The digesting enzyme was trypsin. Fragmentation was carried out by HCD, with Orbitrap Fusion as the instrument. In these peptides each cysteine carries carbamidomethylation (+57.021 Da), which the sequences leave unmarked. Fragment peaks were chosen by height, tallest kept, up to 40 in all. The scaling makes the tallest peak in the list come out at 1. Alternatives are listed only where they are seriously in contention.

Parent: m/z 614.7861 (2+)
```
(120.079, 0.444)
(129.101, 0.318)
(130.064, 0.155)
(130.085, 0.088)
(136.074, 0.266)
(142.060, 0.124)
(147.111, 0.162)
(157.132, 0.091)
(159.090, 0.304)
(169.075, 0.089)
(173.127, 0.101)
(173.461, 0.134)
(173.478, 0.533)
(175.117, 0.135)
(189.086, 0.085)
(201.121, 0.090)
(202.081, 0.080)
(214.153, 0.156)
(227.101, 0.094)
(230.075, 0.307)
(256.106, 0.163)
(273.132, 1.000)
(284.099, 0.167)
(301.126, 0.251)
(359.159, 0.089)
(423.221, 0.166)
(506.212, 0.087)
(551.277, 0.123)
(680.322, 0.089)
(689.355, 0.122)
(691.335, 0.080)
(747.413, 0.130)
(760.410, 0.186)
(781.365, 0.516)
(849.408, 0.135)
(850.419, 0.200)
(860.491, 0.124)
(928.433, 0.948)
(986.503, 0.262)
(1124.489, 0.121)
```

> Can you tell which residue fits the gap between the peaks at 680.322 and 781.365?
The gap is 101.043, which matches threonine (T), residue mass 101.048.

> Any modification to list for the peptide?
No.

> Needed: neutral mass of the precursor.
Take the m/z, subtract 1.00728, multiply what remains by 2, and you get 1227.558 Da.

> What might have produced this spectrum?
NWFTEQFEK
Confidence: secure, 99%
Other candidates: none

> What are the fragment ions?
mz,ion
273.132,a2
928.433,y7
781.365,y6
120.079,imm(F)
129.101,y1-H2O
159.090,imm(W)
301.126,b2
284.099,b2-NH3
423.221,y3
147.111,y1
551.277,y4
680.322,y5
130.085,y1-NH3

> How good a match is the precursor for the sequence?
The computed m/z is 614.7853; the error is therefore +1.3 ppm.